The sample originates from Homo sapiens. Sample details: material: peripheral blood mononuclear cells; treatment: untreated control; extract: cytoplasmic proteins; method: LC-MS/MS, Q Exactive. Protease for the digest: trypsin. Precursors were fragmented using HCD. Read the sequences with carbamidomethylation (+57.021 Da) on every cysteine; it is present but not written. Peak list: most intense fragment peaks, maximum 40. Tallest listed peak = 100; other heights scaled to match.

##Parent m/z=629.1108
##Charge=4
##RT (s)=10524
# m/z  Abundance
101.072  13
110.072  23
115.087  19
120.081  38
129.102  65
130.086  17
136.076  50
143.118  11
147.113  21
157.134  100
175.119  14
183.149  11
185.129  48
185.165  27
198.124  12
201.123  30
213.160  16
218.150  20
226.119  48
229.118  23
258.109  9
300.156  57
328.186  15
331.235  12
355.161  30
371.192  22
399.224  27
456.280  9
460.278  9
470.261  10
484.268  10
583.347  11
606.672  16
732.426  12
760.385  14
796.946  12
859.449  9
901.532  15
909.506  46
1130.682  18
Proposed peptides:
- ALADIVIPQEYGITKAEKLEIAK [firm]
Calculated mass: 2512.4152 Da; Bonds covered: 12 of 22; Protein: Inositol hexakisphosphate and diphosphoinositol-pentakisphosphate kinase 2 (PPIP5K2, O43314); Species: Homo sapiens; Measured neutral mass: 2512.414 Da; Stretches of unproven order: A1-L2, A3-D4, I5-V6, P8-Q9, Y11-I13, T14-K15, A16-L19
Peaks accounted for: {"101.072": "imm Q", "129.102": "y1-H2O", "130.086": "y1-NH3", "136.076": "imm Y", "147.113": "y1", "157.134": "a2", "185.129": "b2", "185.165": "internal-IV-CO", "198.124": "internal-PQ-CO", "201.123": "y2-NH3", "213.160": "internal-IV", "218.150": "y2", "226.119": "internal-PQ", "229.118": "internal-DI", "258.109": "internal-QE", "300.156": "internal-LAD", "328.186": "internal-DIV", "331.235": "y3", "355.161": "internal-PQE", "371.192": "b4", "399.224": "internal-ADIV", "460.278": "y4", "583.347": "b6", "606.672": "y16+++", "732.426": "y13++", "796.946": "y14++", "901.532": "y8", "909.506": "y16++", "1130.682": "y10"}